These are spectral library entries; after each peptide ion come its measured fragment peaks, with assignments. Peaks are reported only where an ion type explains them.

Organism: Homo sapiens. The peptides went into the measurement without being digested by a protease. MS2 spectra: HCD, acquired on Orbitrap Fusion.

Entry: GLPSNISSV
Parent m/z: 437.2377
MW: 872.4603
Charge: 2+
mass	RA [%]	label
86.10	68	Imm-L/I
87.06	14	Imm-N
118.09	56	y1
143.12	100	a2
147.08	6	internal-SS-CO
157.10	7	internal-PS-CO
167.08	8	internal-PS-H2O
171.11	35	b2
175.07	15	internal-SS
185.09	11	internal-PS
187.11	8	y2-H2O
200.14	7	internal-NI-CO
202.08	9	internal-SN
205.12	53	y2
228.13	5	internal-NI
274.14	5	y3-H2O
281.12	20	internal-PSN-H2O
292.15	22	y3
297.16	3	internal-SNI-H2O
299.14	43	internal-PSN
315.17	4	internal-SNI
405.23	3	y4
412.22	25	internal-LPSN
469.24	5	b5
499.25	13	internal-PSNIS
554.33	4	a6
565.30	8	b6-NH3
582.32	24	b6
586.28	9	internal-PSNISS
641.36	3	a7
651.35	3	b7-H2O
652.33	6	b7-NH3
669.36	12	b7
685.35	4	y7-H2O
703.36	45	y7
738.38	5	b8-H2O
739.37	6	b8-NH3
756.39	10	b8
Confidence: very high

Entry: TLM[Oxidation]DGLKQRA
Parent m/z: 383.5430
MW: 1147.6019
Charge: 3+
mass	RA [%]	label
84.04	8	Imm-Q-NH3
84.08	8	Imm-K-NH3
86.10	23	Imm-L/I
101.07	8	Imm-Q
112.09	2	Imm-R-NH3
187.14	65	a2
197.13	3	b2-H2O
215.14	10	b2
243.15	2	y4-NH3++
246.16	5	y2
251.66	3	y4++
263.07	8	internal-M[Oxidation]D
285.17	2	internal-QR
320.09	3	internal-M[Oxidation]DG
336.71	17	y6++
349.86	5	y9+++
356.20	3	y3-H2O
357.19	4	y3-NH3
362.21	4	precursor-CH4SO+++
374.21	22	y3
377.54	12	precursor-H2O+++
394.22	11	y7++
435.74	26	y8-CH4SO++
467.74	100	y8++
485.28	5	y4-NH3
492.29	10	y9-CH4SO++
502.31	23	y4
524.28	41	y9++
615.39	5	y5
655.39	2	y6-NH3
672.42	20	y6
770.42	2	y7-NH3
787.44	18	y7
870.48	2	y8-CH4SO
Confidence: very high

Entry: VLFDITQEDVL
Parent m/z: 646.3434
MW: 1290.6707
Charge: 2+
mass	RA [%]	label
102.05	6	Imm-E
120.08	19	Imm-F
132.10	44	y1
185.17	33	a2
213.16	31	b2
230.11	12	internal-TQ
231.17	14	y2
245.08	7	internal-ED
263.10	10	internal-FD
373.14	7	internal-QED
376.19	19	internal-LFD
474.18	25	internal-TQED
475.25	22	b4
489.27	6	internal-LFDI
560.34	13	a5
588.34	45	b5
603.30	6	y5
637.34	7	precursor-H2O++
671.38	10	b6-H2O
689.39	14	b6
704.35	30	y6
817.44	14	b7
946.49	10	b8
1061.51	100	b9
1160.58	61	b10
Confidence: very high

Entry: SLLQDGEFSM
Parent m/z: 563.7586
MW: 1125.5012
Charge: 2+
mass	RA [%]	label
84.04	13	Imm-E-H2O
86.10	100	Imm-L/I
88.04	6	Imm-D
101.07	7	Imm-Q
102.05	8	Imm-E
104.05	20	Imm-M
120.08	63	Imm-F
150.06	55	y1
173.13	34	a2
187.07	4	internal-GE
199.18	17	internal-LL-CO
201.12	22	b2
207.11	5	internal-FS-CO
227.18	13	internal-LL
235.11	7	internal-FS
237.09	44	y2
242.15	11	internal-LQ
302.10	6	internal-DGE
314.21	10	b3
384.16	14	y3
442.27	8	b4
554.75	10	precursor-H2O++
557.29	7	b5
685.25	10	y6
743.35	18	b7
813.30	7	y7
890.42	19	b8
959.44	10	b9-H2O
977.45	16	b9
Confidence: very high